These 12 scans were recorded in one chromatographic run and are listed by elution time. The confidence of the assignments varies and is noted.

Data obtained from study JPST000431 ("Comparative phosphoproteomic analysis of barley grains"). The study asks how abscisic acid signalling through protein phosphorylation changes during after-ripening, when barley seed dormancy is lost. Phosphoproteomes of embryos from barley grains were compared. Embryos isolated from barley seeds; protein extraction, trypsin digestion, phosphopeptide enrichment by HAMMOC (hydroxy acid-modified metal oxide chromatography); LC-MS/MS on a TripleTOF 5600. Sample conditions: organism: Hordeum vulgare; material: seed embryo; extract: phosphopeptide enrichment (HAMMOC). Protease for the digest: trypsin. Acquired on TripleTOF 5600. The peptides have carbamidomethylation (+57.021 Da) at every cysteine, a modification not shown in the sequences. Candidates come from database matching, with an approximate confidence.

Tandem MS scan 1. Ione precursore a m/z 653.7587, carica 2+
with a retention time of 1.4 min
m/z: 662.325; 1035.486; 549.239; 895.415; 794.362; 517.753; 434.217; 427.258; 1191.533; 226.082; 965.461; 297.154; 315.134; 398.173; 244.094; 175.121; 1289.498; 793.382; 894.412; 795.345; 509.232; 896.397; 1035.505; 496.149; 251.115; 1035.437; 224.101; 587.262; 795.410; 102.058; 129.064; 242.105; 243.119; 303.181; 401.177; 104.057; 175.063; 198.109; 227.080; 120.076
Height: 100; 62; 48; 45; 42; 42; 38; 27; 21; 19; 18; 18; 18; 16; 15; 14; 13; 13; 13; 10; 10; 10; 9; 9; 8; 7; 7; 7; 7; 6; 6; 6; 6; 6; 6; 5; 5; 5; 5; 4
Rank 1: SS(ph)SATMLDMQR - doubtful, 35%; SSS(ph)ATMLDMQR - doubtful, 35%; S(ph)SSATMLDMQR - doubtful, 25%
Positional isomers that this scan does not fully resolve.
Neutral mass: 1305.503 Da
Fragment ions, assuming the first: 175.12 [y1], 244.09 [b3-H3PO4], 303.18 [y2], 315.13 [b4-H3PO4], 434.22 [y3], 496.15 [b5-H2O], 549.24 [y4], 662.33 [y5], 793.38 [y6], 894.41 [y7], 965.46 [y8]

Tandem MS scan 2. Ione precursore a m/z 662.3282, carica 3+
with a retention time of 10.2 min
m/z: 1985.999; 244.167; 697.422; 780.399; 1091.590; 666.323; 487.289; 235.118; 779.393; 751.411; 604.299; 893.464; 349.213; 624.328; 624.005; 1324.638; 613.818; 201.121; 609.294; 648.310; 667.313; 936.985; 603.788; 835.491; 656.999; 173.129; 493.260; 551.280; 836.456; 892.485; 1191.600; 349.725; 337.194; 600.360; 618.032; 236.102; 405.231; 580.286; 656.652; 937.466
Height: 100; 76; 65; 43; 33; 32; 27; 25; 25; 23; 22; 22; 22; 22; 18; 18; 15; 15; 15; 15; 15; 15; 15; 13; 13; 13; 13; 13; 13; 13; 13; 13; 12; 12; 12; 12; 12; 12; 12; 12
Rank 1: LSSSPHGIPTGSS(ph)PIGSVPK - tentative, 45%; LSSSPHGIPTGS(ph)SPIGSVPK - doubtful, 25%; LSSSPHGIPT(ph)GSSPIGSVPK - doubtful, 20%
Positional isomers that this scan does not fully resolve.
Neutral mass: 1983.963 Da
Fragment ions, assuming the first: 173.13 [a2], 201.12 [b2], 244.17 [y2], 349.21 [y7++], 487.29 [y5], 600.36 [y6], 603.79 [y12++], 609.29 [b6], 648.31 [b7-H2O], 656.65 [precursor-NH3+++], 666.32 [b7], 697.42 [y7], 779.39 [b8]

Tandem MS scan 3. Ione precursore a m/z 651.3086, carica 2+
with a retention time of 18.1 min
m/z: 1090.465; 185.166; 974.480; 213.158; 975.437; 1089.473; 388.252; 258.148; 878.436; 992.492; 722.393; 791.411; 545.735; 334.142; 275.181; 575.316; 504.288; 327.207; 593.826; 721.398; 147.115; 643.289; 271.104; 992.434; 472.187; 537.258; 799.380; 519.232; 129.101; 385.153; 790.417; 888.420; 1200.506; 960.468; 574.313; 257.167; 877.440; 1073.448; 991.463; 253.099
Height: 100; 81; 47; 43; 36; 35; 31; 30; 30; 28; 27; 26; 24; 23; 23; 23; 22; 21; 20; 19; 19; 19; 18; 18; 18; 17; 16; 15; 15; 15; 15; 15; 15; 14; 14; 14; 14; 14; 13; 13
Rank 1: LVNAAS(ph)NEYIK - doubtful, 35%; LVNAASNEY(ph)IK - doubtful, 35%; LVNS(ph)SFADLQK - doubtful, 15%
Neutral mass: 1300.603 Da
Fragment ions, assuming the first: 147.12 [y1], 185.17 [a2], 213.16 [b2], 327.21 [b3], 877.44 [y8-H3PO4], 975.44 [y8], 1089.47 [y9]

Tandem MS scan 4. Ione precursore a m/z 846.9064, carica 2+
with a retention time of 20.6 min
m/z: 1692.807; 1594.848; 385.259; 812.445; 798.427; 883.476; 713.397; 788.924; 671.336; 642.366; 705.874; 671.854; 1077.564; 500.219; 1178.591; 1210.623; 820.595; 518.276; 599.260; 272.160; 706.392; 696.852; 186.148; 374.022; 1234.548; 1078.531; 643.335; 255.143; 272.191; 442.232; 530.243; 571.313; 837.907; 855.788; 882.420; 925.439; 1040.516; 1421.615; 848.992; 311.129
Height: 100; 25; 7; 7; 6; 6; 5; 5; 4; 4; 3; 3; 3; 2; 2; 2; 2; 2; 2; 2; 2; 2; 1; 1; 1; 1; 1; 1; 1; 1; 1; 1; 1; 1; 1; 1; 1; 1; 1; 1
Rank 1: LASY(ph)TGHAVAAADIPR - tentative, 60%; LASYT(ph)GHAVAAADIPR - doubtful, 15%; LAS(ph)YTGHAVAAADIPR - doubtful, 10%
Positional isomers that this scan does not fully resolve.
Neutral mass: 1691.798 Da
Fragment ions, assuming the first: 255.14 [y2-NH3], 272.16 [b3], 385.26 [y3], 571.31 [y5], 642.37 [y6], 713.40 [y7], 837.91 [precursor-H2O++], 1077.56 [y11], 1692.81 [precursor]

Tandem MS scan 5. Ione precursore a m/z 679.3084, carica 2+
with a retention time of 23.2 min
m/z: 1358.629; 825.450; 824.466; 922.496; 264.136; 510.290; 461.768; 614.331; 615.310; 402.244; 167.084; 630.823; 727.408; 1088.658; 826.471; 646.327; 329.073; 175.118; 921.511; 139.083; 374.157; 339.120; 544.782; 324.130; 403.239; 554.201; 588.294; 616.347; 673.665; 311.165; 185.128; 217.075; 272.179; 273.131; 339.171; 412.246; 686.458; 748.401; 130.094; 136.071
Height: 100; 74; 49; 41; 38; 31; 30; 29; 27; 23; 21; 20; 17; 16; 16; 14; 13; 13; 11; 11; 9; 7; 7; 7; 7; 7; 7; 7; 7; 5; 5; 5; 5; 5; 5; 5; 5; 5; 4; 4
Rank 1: GDS(ph)PPPLPDNLR - confident, 99%
Precursor mass error: -3.9 ppm; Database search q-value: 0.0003; Neutral mass: 1356.602 Da
Fragment ions: 175.12 [y1], 402.24 [y3], 614.33 [y5], 646.33 [b7-H3PO4], 727.41 [y6], 824.47 [y7], 921.51 [y8]

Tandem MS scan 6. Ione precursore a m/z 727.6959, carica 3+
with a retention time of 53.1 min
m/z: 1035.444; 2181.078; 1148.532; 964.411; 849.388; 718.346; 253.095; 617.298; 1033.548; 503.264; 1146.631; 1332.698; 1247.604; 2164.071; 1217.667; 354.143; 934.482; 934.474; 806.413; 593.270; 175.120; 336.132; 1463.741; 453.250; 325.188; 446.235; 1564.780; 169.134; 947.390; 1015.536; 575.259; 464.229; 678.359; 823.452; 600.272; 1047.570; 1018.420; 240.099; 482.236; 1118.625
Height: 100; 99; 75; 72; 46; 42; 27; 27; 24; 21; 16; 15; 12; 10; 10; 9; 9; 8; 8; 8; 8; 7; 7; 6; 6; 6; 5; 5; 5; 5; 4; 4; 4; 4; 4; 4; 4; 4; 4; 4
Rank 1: DHTKPVQQVLADMTNGGVDR - confident, 99%
Precursor mass error: +0.7 ppm; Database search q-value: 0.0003; Neutral mass: 2180.066 Da
Fragment ions: 175.12 [y1], 253.10 [b2], 325.19 [internal-PVQ], 336.13 [b3-H2O], 354.14 [b3], 446.24 [y4], 464.23 [b4-H2O], 482.24 [b4], 503.26 [y5], 600.27 [y6-NH3], 617.30 [y6], 678.36 [b6], 718.35 [y7], 806.41 [b7], 849.39 [y8], 934.47 [b8], 947.39 [y9-NH3], 964.41 [y9], 1015.54 [b9-H2O], 1018.42 [y10-NH3], 1033.55 [b9], 1035.44 [y10], 1146.63 [b10], 1148.53 [y11], 1217.67 [b11], 1247.60 [y12], 1332.70 [b12], 1463.74 [b13], 1564.78 [b14], 2181.08 [precursor]

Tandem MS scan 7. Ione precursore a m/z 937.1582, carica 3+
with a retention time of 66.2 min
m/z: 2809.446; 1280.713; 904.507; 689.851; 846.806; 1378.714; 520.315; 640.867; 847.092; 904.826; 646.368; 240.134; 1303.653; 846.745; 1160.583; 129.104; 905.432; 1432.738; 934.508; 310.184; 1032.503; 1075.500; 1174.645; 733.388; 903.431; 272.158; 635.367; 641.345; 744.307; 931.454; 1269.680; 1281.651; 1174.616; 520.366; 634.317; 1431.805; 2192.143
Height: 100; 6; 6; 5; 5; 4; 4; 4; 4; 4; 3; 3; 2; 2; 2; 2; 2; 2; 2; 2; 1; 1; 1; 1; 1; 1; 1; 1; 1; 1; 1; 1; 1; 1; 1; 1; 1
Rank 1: SAIPHGAVGDGIVEKPPVIIDGS(ph)PIYK - fairly confident, 90%
Precursor mass error: +2.3 ppm; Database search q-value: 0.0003; Neutral mass: 2808.453 Da
Fragment ions: 272.16 [b3], 520.32 [y4], 634.32 [b7], 640.87 [y12-H3PO4++], 646.37 [y6-H3PO4], 689.85 [y12++], 733.39 [b8], 904.51 [precursor-H3PO4+++], 905.43 [b10], 1174.62 [b13], 1280.71 [y12-H3PO4], 1281.65 [y11], 1303.65 [b14], 1378.71 [y12], 2192.14 [b23-H3PO4], 2809.45 [precursor]

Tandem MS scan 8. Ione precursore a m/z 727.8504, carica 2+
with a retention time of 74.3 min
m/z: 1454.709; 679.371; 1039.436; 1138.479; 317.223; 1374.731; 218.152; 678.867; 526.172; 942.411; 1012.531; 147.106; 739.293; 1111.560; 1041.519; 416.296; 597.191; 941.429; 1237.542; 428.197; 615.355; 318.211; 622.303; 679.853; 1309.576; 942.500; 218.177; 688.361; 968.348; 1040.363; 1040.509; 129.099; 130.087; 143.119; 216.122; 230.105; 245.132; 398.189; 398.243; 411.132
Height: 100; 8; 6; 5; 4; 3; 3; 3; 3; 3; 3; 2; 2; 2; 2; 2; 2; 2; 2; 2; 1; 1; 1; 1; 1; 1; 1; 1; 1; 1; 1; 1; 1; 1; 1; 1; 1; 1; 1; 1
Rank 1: S(ph)RSDAAATAGAVVAK - leaning, 70%; SRS(ph)DAAATAGAVVAK - doubtful, 20%
Positional isomers that this scan does not fully resolve.
Neutral mass: 1453.686 Da
Fragment ions, assuming the first: 130.09 [y1-NH3], 218.15 [y2], 317.22 [y3], 411.13 [b3], 416.30 [y4], 428.20 [b4-H3PO4], 526.17 [b4], 678.87 [precursor-H3PO4++], 739.29 [b7], 941.43 [b11-H3PO4], 1039.44 [b11], 1040.51 [b12-H3PO4], 1138.48 [b12], 1237.54 [b13], 1454.71 [precursor]

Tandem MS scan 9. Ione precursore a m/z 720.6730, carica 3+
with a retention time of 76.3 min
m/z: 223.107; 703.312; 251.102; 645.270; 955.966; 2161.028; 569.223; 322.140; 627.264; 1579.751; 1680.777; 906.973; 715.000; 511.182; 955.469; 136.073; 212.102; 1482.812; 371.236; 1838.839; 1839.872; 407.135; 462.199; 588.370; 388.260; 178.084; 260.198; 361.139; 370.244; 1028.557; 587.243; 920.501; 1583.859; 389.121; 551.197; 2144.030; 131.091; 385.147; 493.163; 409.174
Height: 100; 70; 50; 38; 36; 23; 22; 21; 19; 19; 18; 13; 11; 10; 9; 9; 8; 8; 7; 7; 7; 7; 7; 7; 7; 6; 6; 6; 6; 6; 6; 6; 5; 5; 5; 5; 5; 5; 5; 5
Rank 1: SYASATPNLEHS(ph)FSSIQLK - tentative, 50%; SYASATPNLEHSFS(ph)SIQLK - tentative, 45%
Positional isomers that this scan does not fully resolve.
Neutral mass: 2158.997 Da
Fragment ions, assuming the first: 136.07 [Y immonium], 212.10 [internal-PN], 223.11 [a2], 251.10 [b2], 260.20 [y2], 322.14 [b3], 370.24 [y3-H2O], 371.24 [y3-NH3], 388.26 [y3], 409.17 [b4], 462.20 [b5-H2O], 588.37 [y5], 715.00 [precursor-NH3+++], 955.47 [y17++], 1028.56 [y9-H3PO4], 1579.75 [y13], 1680.78 [y14], 1838.84 [y16]

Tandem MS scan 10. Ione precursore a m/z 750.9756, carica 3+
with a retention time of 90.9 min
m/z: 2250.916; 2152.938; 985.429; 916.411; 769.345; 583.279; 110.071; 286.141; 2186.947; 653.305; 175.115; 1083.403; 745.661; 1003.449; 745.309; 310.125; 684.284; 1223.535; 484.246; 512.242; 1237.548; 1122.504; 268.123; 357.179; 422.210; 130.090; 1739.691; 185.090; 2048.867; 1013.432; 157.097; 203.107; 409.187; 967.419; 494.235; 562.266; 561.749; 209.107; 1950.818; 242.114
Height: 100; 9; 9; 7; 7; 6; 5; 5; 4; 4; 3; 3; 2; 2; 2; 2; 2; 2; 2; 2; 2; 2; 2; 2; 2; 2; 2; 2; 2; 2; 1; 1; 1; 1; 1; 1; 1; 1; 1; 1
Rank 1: TTTAHGDVM(ox)THS(ph)FGEGYSTR - fairly confident, 90%
Precursor mass error: +0.0 ppm; Neutral mass: 2249.905 Da
Fragment ions: 110.07 [H immonium], 175.12 [y1], 185.09 [b2-H2O], 286.14 [b3-H2O], 357.18 [b4-H2O], 484.25 [a5], 494.24 [b5-H2O], 512.24 [b5], 561.75 [y10-H3PO4++], 583.28 [y5], 684.28 [b7], 745.31 [precursor-NH3+++], 769.35 [y7], 916.41 [y8], 985.43 [y9-H3PO4], 1013.43 [b10-H2O], 1083.40 [y9], 1122.50 [y10-H3PO4], 1223.54 [y11-H3PO4], 1739.69 [y15], 1950.82 [y18-H3PO4]

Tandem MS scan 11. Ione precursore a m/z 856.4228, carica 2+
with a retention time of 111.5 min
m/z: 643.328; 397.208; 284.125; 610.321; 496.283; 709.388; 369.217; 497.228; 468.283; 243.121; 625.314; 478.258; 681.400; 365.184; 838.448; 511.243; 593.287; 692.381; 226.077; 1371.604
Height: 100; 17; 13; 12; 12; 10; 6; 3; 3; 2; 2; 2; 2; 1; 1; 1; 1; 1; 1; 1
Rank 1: LHPSAHEDSKNYVSK - tentative, 60%
Neutral mass: 1710.831 Da
Fragment ions: 478.26 [y4-H2O], 496.28 [y4], 593.29 [y5-NH3], 610.32 [y5], 625.31 [b6-H2O], 643.33 [b6]

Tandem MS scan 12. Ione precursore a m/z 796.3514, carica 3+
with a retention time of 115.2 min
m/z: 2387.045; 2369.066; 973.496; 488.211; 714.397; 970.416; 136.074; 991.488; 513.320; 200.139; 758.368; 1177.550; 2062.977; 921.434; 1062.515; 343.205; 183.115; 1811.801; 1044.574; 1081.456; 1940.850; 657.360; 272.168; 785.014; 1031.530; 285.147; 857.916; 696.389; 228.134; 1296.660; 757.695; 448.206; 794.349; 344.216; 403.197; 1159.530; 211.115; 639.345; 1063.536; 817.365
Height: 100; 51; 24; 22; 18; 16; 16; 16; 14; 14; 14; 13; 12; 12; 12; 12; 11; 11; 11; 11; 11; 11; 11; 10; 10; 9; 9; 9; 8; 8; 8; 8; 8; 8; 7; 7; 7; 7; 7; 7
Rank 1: QVGYGAT(ph)GTGTHDAGGYGGSGIAPR - tentative, 45%; QVGYGATGT(ph)GTHDAGGYGGSGIAPR - doubtful, 25%; QVGYGATGTGT(ph)HDAGGYGGSGIAPR - doubtful, 20%
Positional isomers that this scan does not fully resolve.
Neutral mass: 2386.032 Da
Fragment ions, assuming the first: 136.07 [Y immonium], 200.14 [a2], 228.13 [b2], 272.17 [y2], 343.21 [y3], 488.21 [b5-NH3], 513.32 [y5], 639.35 [y7-H2O], 657.36 [y7], 696.39 [y8-H2O], 714.40 [y8], 817.37 [b9-H3PO4], 921.43 [y21-H3PO4++], 970.42 [y21++], 973.50 [y11-H2O], 991.49 [y11], 1062.52 [y12], 1159.53 [y13-H2O], 1177.55 [y13], 1811.80 [y19]